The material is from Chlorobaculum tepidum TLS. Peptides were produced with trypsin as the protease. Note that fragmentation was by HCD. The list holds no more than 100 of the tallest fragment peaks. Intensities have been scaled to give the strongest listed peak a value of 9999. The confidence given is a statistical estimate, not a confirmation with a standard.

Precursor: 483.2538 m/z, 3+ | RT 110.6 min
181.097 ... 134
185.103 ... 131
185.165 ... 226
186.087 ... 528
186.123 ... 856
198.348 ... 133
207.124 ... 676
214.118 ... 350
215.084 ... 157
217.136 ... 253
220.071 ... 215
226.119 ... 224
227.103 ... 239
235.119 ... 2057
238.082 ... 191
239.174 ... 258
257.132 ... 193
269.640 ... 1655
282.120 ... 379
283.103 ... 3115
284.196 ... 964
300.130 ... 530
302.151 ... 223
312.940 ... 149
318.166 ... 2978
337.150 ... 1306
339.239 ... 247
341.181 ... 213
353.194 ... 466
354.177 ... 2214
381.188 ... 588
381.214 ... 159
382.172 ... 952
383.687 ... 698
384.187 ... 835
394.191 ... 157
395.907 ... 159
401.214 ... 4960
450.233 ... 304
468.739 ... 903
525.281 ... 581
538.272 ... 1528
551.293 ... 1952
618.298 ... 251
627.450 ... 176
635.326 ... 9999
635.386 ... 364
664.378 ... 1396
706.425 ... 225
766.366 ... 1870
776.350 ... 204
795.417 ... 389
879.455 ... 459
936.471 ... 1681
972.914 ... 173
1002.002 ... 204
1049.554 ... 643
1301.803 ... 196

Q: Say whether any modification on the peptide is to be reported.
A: No modification to report.

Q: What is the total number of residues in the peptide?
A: It has 13 residues.

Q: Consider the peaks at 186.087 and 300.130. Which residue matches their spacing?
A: The match is asparagine (N): gap 114.043, residue mass 114.043.

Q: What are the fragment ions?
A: y(3) 401.214, y(4) 538.272, y(4)^2 269.640, y(5) 635.326, y(5)^2 318.166, y(6) 766.366, y(6)^2 383.687, y(7) 879.455, y(8) 936.471, y(8)^2 468.739, y(9) 1049.554, y(9)^2 525.281, b(2) 186.087, b(3) 300.130, y(3)-NH3 384.187, y(5)-NH3 618.298, b(3)-H2O 282.120, b(3)-NH3 283.103, b(4)-H2O 381.188, b(4)-NH3 382.172, b(6)-H2O 551.293, b(7)-H2O 664.378, b(8)-H2O 795.417, NV-CO internal 186.123, PH-CO internal 207.124, NV internal 214.118, PE internal 227.103, PH internal 235.119, LGL internal 284.196, GLM internal 302.151

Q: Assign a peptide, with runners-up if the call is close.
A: QGNVLGLMPHPER (prob. 0.99)

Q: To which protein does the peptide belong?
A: Phosphoribosylformylglycinamidine synthase subunit PurQ (purQ, Q8KCS5), residues 197 to 209.